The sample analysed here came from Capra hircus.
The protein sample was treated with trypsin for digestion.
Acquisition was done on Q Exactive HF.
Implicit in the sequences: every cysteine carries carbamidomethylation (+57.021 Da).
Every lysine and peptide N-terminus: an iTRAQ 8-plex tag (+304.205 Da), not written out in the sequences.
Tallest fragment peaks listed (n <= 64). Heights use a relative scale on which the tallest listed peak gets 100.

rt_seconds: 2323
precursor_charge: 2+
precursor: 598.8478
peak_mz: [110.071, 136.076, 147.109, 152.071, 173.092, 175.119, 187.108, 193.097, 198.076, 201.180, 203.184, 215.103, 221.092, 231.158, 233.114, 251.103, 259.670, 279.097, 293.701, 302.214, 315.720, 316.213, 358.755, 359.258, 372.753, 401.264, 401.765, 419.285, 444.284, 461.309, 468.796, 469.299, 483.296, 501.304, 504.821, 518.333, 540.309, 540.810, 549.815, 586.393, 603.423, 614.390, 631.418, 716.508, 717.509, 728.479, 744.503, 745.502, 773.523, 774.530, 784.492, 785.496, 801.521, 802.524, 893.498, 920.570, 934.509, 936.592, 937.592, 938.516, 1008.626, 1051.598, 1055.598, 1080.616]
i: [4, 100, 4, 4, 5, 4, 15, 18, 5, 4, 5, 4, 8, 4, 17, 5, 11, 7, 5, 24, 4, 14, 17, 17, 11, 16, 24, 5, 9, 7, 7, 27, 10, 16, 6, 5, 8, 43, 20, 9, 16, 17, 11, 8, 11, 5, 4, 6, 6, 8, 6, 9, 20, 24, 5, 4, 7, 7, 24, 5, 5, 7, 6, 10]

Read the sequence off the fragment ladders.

The precursor at m/z 598.8478, charge 2+, has a neutral mass of 1195.681 Da.

Reading the b ions from the N-terminus, with a proton (1.007) as the start:
b1 461.309: +460.302 = R with the terminal +304.21
b2 518.333: +57.024 = G
b3 631.418: +113.085 = L/I
b4 744.503: +113.085 = L/I
b5 801.521: +57.018 = G
Going from the last b ion to the whole peptide (MH+ minus water): 377.16 = a gap, not read here

These steps get as far as RGLLG[377.16], leaving the gaps open. L stands for leucine or isoleucine, which have the same mass.

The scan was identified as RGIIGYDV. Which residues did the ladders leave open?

The gap of 377.16 is YDV, calculated 377.159.
Peptide mass: 1195.687 Da (calculated).

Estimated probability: 0.99
Explained peaks: 233.114 = y2, 461.309 = b1, 518.333 = b2, 631.418 = b3, 744.503 = b4, 372.753 = b4²⁺, 801.521 = b5, 401.264 = b5²⁺, 540.309 = b7²⁺, 215.103 = y2-H2O, 501.304 = b2-NH3, 614.390 = b3-NH3, 784.492 = b5-NH3, 603.423 = a3, 716.508 = a4, 773.523 = a5, 136.076 = imm Y